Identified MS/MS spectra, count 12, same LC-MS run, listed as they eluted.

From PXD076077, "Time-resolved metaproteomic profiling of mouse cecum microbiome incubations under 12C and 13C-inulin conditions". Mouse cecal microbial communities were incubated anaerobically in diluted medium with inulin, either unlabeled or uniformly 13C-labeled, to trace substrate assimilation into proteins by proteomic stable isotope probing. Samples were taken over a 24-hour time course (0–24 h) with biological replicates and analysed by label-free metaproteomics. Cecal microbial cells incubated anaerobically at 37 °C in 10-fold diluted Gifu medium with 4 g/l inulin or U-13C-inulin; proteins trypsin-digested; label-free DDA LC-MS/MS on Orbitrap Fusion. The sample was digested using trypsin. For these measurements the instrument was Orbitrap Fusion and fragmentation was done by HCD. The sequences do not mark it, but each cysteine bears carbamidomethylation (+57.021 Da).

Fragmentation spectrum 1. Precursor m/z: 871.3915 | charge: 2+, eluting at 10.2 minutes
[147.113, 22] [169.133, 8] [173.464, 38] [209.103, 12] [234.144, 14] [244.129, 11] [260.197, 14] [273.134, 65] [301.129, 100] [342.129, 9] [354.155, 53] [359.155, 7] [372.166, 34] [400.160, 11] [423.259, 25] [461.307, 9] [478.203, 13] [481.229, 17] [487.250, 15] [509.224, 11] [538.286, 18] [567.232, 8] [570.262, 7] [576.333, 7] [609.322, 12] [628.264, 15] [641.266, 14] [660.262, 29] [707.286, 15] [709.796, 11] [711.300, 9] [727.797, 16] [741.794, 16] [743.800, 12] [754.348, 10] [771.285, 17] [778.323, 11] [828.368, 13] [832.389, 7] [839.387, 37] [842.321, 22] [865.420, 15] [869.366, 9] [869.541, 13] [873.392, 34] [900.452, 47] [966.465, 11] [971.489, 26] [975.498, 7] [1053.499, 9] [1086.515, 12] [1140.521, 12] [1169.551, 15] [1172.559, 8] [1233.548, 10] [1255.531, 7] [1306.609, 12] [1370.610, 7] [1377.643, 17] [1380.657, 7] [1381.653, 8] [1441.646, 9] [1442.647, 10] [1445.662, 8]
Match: HYAHM[Oxidation]DAPGHADYIK (0.99)
PTMs: oxidation on M5
Precursor mass error: +0.3 ppm
Explained intensity: 66%
Bonds covered: 11 of 14
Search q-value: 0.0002
Precursor neutral mass: 1740.768 Da
Order taken from the database: H1-Y2, P8-H10
Peaks accounted for:
147.11	y1
209.10	internal-AH
260.20	y2
273.13	a2
301.13	b2
354.16	b3-H2O
372.17	b3
423.26	y3
478.20	internal-PGHAD
481.23	a4
509.22	b4
538.29	y4
567.23	b10++
609.32	y5
641.27	internal-PGHADY
660.26	b12++
707.29	b6-CH4SO
741.79	b13++
771.29	b6
778.32	b7-CH4SO
839.39	precursor-CH4SO++
842.32	b7
900.45	y8
971.49	y9
1086.52	y10
1169.55	y11-CH4SO
1233.55	y11
1306.61	y12-CH4SO
1370.61	y12
1377.64	y13-CH4SO
1441.65	y13
1442.65	y13 iso1

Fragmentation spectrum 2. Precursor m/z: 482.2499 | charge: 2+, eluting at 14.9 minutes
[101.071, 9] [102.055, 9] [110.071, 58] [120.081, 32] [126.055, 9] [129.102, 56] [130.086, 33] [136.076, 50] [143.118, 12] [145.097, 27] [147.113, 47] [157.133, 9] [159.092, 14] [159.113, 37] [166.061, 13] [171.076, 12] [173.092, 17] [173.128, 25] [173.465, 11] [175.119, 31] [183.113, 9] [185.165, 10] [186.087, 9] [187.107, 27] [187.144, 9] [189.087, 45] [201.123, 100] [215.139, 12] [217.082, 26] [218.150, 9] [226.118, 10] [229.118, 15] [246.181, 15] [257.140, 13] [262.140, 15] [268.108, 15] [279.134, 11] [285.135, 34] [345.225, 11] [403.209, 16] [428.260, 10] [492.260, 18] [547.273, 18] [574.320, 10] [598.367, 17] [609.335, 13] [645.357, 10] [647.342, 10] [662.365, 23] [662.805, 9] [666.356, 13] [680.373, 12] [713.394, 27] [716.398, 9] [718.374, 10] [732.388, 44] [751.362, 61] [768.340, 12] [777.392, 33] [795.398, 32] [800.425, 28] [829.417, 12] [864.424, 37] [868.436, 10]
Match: VSDGLM[Oxidation]VAR (0.99)
PTMs: oxidation on M6
Precursor mass error: -0.3 ppm
Explained intensity: 21%
Bonds covered: 6 of 8
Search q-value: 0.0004
Precursor neutral mass: 962.485 Da
Order taken from the database: G4-L5, V7-A8
Peaks accounted for:
159.11	a2
175.12	y1
187.11	b2
345.23	y3
428.26	y4-CH4SO
492.26	y4
598.37	y6-CH4SO
662.37	y6
713.39	y7-CH4SO
777.39	y7
800.43	y8-CH4SO
864.42	y8

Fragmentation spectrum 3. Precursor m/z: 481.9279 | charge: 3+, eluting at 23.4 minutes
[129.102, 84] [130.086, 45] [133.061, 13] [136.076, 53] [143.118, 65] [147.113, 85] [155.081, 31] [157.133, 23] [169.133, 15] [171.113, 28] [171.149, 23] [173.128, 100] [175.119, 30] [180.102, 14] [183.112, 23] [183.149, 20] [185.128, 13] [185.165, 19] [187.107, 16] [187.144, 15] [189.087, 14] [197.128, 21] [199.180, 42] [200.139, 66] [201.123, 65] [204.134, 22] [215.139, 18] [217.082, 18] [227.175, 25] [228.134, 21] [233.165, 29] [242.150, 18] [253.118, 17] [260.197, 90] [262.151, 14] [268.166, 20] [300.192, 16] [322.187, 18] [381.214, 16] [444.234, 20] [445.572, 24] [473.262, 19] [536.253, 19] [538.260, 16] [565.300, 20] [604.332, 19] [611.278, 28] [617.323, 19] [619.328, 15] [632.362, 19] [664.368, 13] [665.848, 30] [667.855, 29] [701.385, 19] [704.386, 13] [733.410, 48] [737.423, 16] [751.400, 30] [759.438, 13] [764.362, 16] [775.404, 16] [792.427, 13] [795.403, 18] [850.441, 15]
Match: LPGITEKDTNDIK (0.90)
PTMs: none
Precursor mass error: +0.1 ppm
Explained intensity: 23%
Bonds covered: 5 of 12
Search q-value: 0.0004
Precursor neutral mass: 1442.762 Da
Order taken from the database: I4-D11
Peaks accounted for:
129.10	y1-H2O
130.09	y1-NH3
147.11	y1
183.15	a2
260.20	y2
268.17	b3
444.23	y12+++
617.32	y11++
665.85	y12++

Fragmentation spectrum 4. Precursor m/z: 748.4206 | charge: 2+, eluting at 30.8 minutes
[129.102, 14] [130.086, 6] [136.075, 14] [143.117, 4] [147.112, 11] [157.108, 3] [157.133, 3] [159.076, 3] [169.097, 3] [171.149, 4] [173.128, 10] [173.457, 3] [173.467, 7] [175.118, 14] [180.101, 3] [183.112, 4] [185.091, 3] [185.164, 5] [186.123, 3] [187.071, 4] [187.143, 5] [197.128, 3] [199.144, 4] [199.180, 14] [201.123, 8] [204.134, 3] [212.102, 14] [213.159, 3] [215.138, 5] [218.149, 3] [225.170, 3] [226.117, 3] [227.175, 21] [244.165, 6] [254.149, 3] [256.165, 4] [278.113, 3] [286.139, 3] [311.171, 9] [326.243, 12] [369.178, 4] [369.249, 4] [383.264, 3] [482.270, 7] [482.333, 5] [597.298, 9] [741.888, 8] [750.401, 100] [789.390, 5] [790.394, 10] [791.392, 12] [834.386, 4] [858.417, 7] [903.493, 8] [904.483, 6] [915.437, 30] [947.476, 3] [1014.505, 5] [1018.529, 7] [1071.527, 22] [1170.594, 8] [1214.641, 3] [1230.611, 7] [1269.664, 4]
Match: IIVVGVGGGGNNAVNR (0.90)
PTMs: none
Precursor mass error: -0.0 ppm
Explained intensity: 29%
Bonds covered: 7 of 15
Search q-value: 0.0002
Precursor neutral mass: 1494.827 Da
Order taken from the database: G8-N15
Peaks accounted for:
157.11	y1-H2O
175.12	y1
199.18	a2
227.18	b2
256.17	internal-VVG
326.24	b3
369.25	internal-IVVG
482.33	b5
858.42	y9
915.44	y10
1014.51	y11
1071.53	y12
1170.59	y13
1269.66	y14

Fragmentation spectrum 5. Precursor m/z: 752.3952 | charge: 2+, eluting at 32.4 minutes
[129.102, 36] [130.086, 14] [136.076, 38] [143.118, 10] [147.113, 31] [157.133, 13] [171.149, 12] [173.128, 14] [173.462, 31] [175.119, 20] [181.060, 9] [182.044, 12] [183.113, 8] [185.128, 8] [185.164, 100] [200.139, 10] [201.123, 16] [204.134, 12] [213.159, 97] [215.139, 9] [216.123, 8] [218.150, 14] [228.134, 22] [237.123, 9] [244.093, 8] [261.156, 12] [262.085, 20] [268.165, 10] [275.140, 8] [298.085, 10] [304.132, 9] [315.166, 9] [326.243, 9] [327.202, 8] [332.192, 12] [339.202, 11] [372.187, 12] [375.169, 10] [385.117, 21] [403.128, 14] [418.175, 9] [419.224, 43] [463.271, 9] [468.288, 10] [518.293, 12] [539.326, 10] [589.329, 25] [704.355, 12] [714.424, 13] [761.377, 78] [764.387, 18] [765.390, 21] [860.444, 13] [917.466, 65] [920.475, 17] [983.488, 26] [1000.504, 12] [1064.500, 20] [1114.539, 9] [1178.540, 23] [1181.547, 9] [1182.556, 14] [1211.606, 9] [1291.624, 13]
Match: IVLNM[Oxidation]GVGDAVSNAK (0.99)
PTMs: oxidation on M5
Precursor mass error: -0.3 ppm
Explained intensity: 63%
Bonds covered: 13 of 14
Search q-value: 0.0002
Precursor neutral mass: 1502.776 Da
Order taken from the database: I1-V2
Peaks accounted for:
129.10	y1-H2O
130.09	y1-NH3
147.11	y1
185.16	a2
200.14	y2-H2O
201.12	y2-NH3
213.16	b2
218.15	y2
228.13	internal-LN
244.09	internal-GDA
262.09	internal-NM[Oxidation]
304.13	internal-M[Oxidation]GV
315.17	y3-NH3
326.24	b3
327.20	internal-VLN
332.19	y3
372.19	y8-H2O++
375.17	internal-LNM[Oxidation]
418.18	internal-NM[Oxidation]GV
419.22	y4
518.29	y5
589.33	y6
704.36	y7
761.38	y8
860.44	y9
917.47	y10
1000.50	y11-CH4SO
1064.50	y11
1114.54	y12-CH4SO
1178.54	y12
1291.62	y13

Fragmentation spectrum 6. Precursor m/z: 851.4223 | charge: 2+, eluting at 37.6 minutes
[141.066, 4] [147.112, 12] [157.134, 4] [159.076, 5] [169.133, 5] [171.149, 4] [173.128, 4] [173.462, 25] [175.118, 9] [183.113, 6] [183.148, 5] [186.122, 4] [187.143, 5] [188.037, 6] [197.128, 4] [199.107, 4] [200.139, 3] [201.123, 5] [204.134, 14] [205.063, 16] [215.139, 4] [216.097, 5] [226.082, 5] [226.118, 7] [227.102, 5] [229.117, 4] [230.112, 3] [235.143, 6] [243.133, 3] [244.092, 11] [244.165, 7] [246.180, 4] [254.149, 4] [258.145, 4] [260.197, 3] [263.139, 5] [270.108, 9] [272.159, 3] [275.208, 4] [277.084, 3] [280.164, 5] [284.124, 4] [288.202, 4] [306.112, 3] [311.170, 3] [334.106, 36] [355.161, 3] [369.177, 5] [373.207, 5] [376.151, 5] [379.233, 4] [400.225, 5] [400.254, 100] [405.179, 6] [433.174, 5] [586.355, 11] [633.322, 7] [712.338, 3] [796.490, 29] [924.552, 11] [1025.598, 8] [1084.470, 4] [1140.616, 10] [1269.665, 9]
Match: GM[Oxidation]EVEDTGAPISVPVGK (0.99)
PTMs: oxidation on M2
Precursor mass error: +0.6 ppm
Explained intensity: 65%
Bonds covered: 11 of 16
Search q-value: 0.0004
Precursor neutral mass: 1700.830 Da
Order taken from the database: G1-M2, G8-A9, P10-I11, S12-V13, P14-V15
Peaks accounted for:
141.07	b2-CH4SO
147.11	y1
159.08	internal-TG
169.13	internal-VP-CO
173.13	internal-IS-CO
183.11	internal-IS-H2O
186.12	y2-H2O
197.13	internal-VP
201.12	internal-IS
204.13	y2
205.06	b2
226.12	internal-GAP
229.12	internal-EV
230.11	internal-TGA
254.15	internal-PVG
270.11	b3-CH4SO
277.08	internal-M[Oxidation]E
306.11	a3
334.11	b3
369.18	b4-CH4SO
376.15	internal-M[Oxidation]EV
400.25	y4
405.18	a4
433.17	b4
586.36	y6
796.49	y8
924.55	y10
1025.60	y11
1140.62	y12
1269.67	y13

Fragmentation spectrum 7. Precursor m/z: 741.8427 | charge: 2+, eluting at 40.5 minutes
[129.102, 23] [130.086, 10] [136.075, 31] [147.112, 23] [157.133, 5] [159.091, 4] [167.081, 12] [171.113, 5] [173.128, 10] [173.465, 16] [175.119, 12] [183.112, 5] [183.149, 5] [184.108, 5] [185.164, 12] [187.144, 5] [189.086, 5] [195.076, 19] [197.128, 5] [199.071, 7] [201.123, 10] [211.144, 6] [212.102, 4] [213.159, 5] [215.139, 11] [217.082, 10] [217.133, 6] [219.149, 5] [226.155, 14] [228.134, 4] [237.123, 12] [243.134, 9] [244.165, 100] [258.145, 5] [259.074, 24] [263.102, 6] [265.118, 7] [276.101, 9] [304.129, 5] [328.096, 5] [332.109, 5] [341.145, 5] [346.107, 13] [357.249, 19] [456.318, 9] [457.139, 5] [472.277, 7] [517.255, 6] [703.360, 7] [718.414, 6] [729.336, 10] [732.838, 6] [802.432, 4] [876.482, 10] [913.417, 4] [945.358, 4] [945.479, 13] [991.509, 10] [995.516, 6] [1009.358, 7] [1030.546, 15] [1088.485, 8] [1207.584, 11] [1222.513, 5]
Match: QM[Oxidation]SEDGTFDVLPK (0.99)
PTMs: oxidation on M2
Precursor mass error: +0.0 ppm
Explained intensity: 46%
Bonds covered: 8 of 12
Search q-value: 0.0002
Precursor neutral mass: 1481.671 Da
Order taken from the database: Q1-M2, S3-E4, G6-T7, F8-D9
Peaks accounted for:
129.10	y1-H2O
130.09	y1-NH3
147.11	y1
212.10	b2-CH4SO
226.16	y2-H2O
244.17	y2
259.07	b2-NH3
276.10	b2
332.11	internal-SED
346.11	b3-NH3
357.25	y3
456.32	y4
718.41	y6
732.84	precursor-H2O++
802.43	y7-NH3
876.48	y8
991.51	y9
1009.36	b9-H2O
1207.58	y11

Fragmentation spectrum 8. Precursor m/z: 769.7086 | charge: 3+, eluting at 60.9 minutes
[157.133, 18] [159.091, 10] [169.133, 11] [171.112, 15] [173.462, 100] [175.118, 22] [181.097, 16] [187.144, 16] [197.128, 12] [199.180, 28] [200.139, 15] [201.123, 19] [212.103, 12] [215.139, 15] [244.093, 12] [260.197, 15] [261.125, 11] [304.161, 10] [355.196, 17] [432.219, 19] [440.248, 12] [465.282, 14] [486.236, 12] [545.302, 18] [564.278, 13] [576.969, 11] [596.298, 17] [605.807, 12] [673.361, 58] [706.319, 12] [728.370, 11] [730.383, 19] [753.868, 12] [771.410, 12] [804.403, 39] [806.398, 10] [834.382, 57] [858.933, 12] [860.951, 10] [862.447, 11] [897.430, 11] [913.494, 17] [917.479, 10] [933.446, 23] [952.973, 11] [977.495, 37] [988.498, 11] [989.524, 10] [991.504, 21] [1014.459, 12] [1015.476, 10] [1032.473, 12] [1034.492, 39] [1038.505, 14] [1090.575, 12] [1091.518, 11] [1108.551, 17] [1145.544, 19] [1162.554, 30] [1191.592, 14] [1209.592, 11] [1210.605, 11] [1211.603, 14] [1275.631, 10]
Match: MPSAVGYQPTLQTEMGALQER (0.99)
PTMs: none
Precursor mass error: +0.2 ppm
Explained intensity: 36%
Bonds covered: 13 of 20
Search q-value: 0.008
Precursor neutral mass: 2306.104 Da
Order taken from the database: M1-V5, G6-Y7, P9-T10, G16-A17
Peaks accounted for:
175.12	y1
304.16	y2
355.20	internal-PSAV
432.22	y3
440.25	internal-QPTL
486.24	b5
545.30	y4
673.36	y6
706.32	b7
728.37	y13-H2O++
804.40	y7
834.38	b8
933.45	y8
1014.46	b10-H2O
1032.47	b10
1034.49	y9
1162.55	y10
1275.63	y11

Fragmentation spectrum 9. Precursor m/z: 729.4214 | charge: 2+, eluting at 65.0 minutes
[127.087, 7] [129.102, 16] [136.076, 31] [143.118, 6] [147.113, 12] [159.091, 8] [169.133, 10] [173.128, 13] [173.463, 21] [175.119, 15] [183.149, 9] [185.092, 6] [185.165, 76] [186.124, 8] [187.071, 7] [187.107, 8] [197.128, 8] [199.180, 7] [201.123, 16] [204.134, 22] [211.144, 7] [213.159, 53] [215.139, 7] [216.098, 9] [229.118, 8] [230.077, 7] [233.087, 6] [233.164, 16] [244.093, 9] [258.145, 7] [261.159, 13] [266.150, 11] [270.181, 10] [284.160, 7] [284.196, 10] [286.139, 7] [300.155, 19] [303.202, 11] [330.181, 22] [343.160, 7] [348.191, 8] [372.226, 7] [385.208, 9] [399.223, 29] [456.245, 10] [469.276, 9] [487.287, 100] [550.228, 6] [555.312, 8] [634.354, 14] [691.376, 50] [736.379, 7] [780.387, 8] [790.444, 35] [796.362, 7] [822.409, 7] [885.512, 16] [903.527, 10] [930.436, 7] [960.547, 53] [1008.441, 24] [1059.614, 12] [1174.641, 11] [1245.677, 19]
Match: VLADVGLVGFPSVGK (0.99)
PTMs: none
Precursor mass error: -0.5 ppm
Explained intensity: 66%
Bonds covered: 12 of 14
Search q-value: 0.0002
Precursor neutral mass: 1456.828 Da
Order taken from the database: V1-L2, P11-S12
Peaks accounted for:
129.10	y1-H2O
147.11	y1
185.09	internal-PS
185.17	a2
186.12	y2-H2O
187.07	internal-AD
187.11	y2-NH3
204.13	y2
213.16	b2
266.15	internal-PSV-H2O
270.18	internal-VGL
284.16	internal-PSV
284.20	b3
286.14	internal-ADV
300.16	internal-LAD
303.20	y3
343.16	internal-ADVG
372.23	y4-H2O
385.21	internal-DVGL
399.22	b4
469.28	y5-H2O
487.29	y5
555.31	b6
634.35	y6
691.38	y7
790.44	y8
885.51	y9-H2O
903.53	y9
960.55	y10
1059.61	y11
1174.64	y12
1245.68	y13

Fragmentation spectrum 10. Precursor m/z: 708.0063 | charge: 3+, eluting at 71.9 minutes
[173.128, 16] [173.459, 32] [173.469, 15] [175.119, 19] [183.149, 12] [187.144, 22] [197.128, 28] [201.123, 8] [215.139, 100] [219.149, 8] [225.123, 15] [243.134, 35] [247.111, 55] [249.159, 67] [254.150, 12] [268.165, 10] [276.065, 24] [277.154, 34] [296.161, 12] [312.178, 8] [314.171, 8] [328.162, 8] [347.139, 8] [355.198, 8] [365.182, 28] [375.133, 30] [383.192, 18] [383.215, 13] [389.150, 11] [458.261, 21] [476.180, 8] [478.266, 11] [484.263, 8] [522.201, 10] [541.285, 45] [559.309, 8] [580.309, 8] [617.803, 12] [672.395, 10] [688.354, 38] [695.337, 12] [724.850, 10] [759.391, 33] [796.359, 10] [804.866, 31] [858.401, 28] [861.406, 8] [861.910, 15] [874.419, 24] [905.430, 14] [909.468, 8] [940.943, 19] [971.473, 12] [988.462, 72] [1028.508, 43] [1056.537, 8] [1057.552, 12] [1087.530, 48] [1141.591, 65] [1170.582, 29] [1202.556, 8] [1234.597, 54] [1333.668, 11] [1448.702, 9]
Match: ELASLCDVFVNDAFGTAHR (0.99)
PTMs: only the fixed ones
Precursor mass error: +1.0 ppm
Explained intensity: 54%
Bonds covered: 17 of 18
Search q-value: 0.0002
Precursor neutral mass: 2120.997 Da
Order taken from the database: E1-L2
Peaks accounted for:
173.13	internal-SL-CO
175.12	y1
201.12	internal-SL
215.14	a2
225.12	b2-H2O
243.13	b2
276.07	internal-CD
296.16	b3-H2O
312.18	y2
314.17	b3
375.13	internal-CDV
383.19	b4-H2O
383.22	y3
389.15	internal-LCD
476.18	internal-SLCD
484.26	y4
522.20	internal-CDVF
541.29	y5
617.80	y11++
688.35	y6
724.85	y13++
759.39	y7
796.36	y14-NH3++
804.87	y14++
861.41	y15++
861.91	y15++ iso1
874.42	y8
988.46	y9
1087.53	y10
1234.60	y11
1333.67	y12
1448.70	y13

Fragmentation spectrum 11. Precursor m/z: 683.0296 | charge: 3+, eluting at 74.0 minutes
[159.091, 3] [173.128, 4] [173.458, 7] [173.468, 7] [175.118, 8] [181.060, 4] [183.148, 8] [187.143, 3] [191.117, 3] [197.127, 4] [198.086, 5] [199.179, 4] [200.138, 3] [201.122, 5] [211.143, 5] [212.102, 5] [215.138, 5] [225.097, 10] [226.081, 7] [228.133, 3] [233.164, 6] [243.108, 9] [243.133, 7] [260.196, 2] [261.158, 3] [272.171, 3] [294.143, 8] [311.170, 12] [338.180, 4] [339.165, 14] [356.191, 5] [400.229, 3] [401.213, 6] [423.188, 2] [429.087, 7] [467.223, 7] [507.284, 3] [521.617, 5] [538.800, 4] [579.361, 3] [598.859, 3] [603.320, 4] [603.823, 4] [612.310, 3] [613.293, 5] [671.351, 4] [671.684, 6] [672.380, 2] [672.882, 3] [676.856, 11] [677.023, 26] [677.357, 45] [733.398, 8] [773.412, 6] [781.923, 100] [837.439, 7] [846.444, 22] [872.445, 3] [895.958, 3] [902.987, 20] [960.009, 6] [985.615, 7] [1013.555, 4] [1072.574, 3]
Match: QNLEPLFEQYINNLRR (0.99)
PTMs: none
Precursor mass error: +1.1 ppm
Explained intensity: 70%
Bonds covered: 9 of 15
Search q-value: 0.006
Precursor neutral mass: 2046.067 Da
Order taken from the database: Q9-R15
Peaks accounted for:
175.12	y1
183.15	internal-PL-CO
200.14	internal-NL-CO
211.14	internal-PL
215.14	internal-LE-CO
225.10	b2-H2O
226.08	b2-NH3
228.13	internal-NL
233.16	internal-LF-CO
243.11	b2
243.13	internal-LE
261.16	internal-LF
338.18	b3-H2O
339.17	b3-NH3
356.19	b3
467.22	b4-H2O
538.80	y8++
603.32	y9++
603.82	y9++ iso1
676.86	y10++
677.02	precursor-H2O+++
677.36	precursor-NH3+++
733.40	y11++
773.41	y12-NH3++
781.92	y12++
837.44	y13-H2O++
846.44	y13++
902.99	y14++
960.01	y15++

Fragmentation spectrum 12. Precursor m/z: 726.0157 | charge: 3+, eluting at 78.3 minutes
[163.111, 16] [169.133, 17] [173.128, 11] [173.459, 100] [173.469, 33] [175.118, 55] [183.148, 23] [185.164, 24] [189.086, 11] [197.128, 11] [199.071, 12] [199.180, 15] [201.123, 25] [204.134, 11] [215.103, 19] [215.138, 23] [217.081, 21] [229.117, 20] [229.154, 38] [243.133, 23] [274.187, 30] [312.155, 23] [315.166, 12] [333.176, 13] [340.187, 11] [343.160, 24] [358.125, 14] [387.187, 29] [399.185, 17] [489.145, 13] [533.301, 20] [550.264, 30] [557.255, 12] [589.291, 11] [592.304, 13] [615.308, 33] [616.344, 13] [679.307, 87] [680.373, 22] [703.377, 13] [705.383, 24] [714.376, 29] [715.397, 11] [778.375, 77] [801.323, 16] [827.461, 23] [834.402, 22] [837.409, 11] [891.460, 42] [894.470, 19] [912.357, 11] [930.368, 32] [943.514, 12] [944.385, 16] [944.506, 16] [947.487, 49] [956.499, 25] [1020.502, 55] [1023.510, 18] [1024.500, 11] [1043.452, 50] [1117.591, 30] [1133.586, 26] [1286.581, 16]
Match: VDQVDDEELLELVEM[Oxidation]EVR (0.99)
PTMs: oxidation on M15
Precursor mass error: -0.0 ppm
Explained intensity: 44%
Bonds covered: 13 of 17
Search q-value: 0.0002
Precursor neutral mass: 2175.025 Da
Order taken from the database: V1-D2, V4-D5, D6-E7, M15-E16
Peaks accounted for:
175.12	y1
215.10	b2
274.19	y2
315.17	a3
343.16	b3
489.15	internal-DDEE
550.26	y4
557.26	b5
615.31	y5-CH4SO
679.31	y5
714.38	y6-CH4SO
778.38	y6
801.32	b7
827.46	y7-CH4SO
891.46	y7
912.36	b8-H2O
930.37	b8
956.50	y8-CH4SO
1020.50	y8
1043.45	b9
1133.59	y9